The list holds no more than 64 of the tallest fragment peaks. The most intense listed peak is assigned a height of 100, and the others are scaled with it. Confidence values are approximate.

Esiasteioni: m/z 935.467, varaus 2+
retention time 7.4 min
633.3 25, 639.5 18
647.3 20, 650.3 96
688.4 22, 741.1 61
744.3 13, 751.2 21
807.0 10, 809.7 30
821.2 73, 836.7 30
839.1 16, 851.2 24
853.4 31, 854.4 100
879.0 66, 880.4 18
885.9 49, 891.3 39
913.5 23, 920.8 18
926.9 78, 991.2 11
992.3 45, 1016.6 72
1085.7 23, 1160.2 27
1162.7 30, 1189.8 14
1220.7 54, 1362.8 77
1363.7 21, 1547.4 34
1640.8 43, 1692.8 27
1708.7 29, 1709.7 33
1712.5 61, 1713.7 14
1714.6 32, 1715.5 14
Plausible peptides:
* [+304.2071]-TEDTQHC[+57.0215]GEGK[+304.2071], probability 0.95
Modified residues: a TMTpro tag on the N-terminus, carbamidomethylation on C7 and a TMTpro tag on K11
Formula: C64[13C]14H126N18[15N]4O28S
Theoretical neutral mass: 1868.9184 Da
Intensity explained: 36%
From protein: Sodium-coupled neutral amino acid transporter 3 (Slc38a3, Q9DCP2)
Location: 35-45
Neutral mass: 1868.919 Da
Order not shown by the fragments: T1-D3, C7-E9, G10-K11
Identified fragments:
633.3 25 <b3-NH3>, 639.5 18 <?>
647.3 20 <?>, 650.3 96 <b3>
688.4 22 <?>, 741.1 61 <?>
744.3 13 <?>, 751.2 21 <b4>
807.0 10 <?>, 809.7 30 <?>
821.2 73 <?>, 836.7 30 <?>
839.1 16 <?>, 851.2 24 <?>
853.4 31 <?>, 854.4 100 <y5>
879.0 66 <?>, 880.4 18 <?>
885.9 49 <?>, 891.3 39 <?>
913.5 23 <?>, 920.8 18 <?>
926.9 78 <precursor-H2O 2+>, 991.2 11 <y6>
992.3 45 <?>, 1016.6 72 <b6>
1085.7 23 <?>, 1160.2 27 <?>
1162.7 30 <?>, 1189.8 14 <?>
1220.7 54 <y8>, 1362.8 77 <b9>
1363.7 21 <b9 M+1>, 1547.4 34 <?>
1640.8 43 <?>, 1692.8 27 <?>
1708.7 29 <?>, 1709.7 33 <?>
1712.5 61 <?>, 1713.7 14 <?>
1714.6 32 <?>, 1715.5 14 <?>

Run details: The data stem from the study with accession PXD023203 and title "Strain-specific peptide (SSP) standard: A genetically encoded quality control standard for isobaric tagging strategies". The sample material stems from Mus musculus. Sample details: material: liver; mixed channels: liver from 8 mouse strains (129S1/SvImJ, A/J, C57BL/6J, CAST/EiJ, NOD/ShiLtJ, NZO/HlLtJ, PWK/PhJ, WSB/EiJ). Proteins were digested with trypsin. Precursors were fragmented using CID; instrument: Orbitrap Eclipse. Fragments were measured at unit resolution, so match them within 0.5 m/z.